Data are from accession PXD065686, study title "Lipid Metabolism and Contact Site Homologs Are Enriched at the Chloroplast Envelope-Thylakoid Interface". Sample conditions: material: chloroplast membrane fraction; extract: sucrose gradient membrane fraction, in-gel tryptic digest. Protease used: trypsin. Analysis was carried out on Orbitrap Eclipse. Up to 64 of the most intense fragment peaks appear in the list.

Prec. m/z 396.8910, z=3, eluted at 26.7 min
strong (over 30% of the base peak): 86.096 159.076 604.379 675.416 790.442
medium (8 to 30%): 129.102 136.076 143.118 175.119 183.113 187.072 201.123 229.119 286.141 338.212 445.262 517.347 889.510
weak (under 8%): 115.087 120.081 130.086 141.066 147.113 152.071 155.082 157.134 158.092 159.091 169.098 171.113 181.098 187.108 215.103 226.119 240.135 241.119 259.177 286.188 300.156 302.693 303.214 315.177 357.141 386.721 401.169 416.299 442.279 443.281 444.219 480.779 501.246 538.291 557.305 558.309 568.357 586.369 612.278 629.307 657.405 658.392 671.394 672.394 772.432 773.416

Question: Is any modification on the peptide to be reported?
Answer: None.

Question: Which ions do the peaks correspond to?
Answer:
86.096: L/I immonium
141.066: internal-AS-H2O
143.118: internal-AV-CO
158.092: y1-NH3
159.076: internal-AS
171.113: internal-AV
175.119: y1
187.072: internal-DA
187.108: internal-VD-CO
201.123: a2
215.103: internal-VD
229.119: b2
259.177: y4 2+
286.141: internal-DAV
286.188: y2-NH3
300.156: b3
302.693: y5 2+
303.214: y2
338.212: y6 2+
386.721: y7-H2O 2+
401.169: internal-DAVD
416.299: y3
445.262: y8 2+
480.779: y9 2+
517.347: y4
538.291: y10 2+
586.369: y5-H2O
604.379: y5
657.405: y6-H2O
658.392: y6-NH3
675.416: y6
772.432: y7-H2O
773.416: y7-NH3
790.442: y7
889.510: y8

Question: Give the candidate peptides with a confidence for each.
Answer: IDAVDASTIKR, 0.99